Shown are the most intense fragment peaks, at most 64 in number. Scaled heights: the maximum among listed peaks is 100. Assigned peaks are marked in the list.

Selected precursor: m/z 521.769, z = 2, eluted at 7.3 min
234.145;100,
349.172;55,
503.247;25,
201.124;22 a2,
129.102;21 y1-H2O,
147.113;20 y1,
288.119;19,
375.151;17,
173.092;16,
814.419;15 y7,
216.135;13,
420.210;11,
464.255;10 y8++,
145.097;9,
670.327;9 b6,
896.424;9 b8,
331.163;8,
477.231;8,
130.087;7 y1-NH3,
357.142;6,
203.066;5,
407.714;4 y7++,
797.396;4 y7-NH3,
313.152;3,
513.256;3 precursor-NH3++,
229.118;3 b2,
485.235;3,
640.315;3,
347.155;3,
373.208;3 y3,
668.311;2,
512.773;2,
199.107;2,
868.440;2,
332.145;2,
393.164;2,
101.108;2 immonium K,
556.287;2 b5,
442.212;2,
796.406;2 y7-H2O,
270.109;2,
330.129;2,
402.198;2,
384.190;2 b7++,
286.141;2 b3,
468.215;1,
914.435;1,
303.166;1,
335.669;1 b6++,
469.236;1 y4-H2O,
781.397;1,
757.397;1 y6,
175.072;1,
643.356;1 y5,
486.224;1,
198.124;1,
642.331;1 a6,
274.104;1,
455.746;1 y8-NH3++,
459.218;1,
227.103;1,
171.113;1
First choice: DIGNRNPEK
Confidence in the match: very strong, 99%
PTMs: none; Bonds covered: 8 of 8; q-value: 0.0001; Protein's organism: Methanococcus maripaludis; Measured neutral mass: 1041.523 Da; Order taken from the database: none

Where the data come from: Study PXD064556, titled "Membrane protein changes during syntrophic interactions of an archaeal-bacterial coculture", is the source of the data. Species listed for the study: Nitratidesulfovibrio vulgaris str. Hildenborough and Methanococcus maripaludis S2. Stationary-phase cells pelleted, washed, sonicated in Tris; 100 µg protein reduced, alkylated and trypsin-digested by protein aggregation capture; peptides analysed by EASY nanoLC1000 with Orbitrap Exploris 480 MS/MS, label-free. The sample: treatment: monoculture; material: whole cells; medium: CCMA medium, anaerobic, 37 °C; time: stationary phase. Peptides were generated by digestion with trypsin. Tandem mass spectra were obtained on Orbitrap Exploris 480 by means of HCD fragmentation.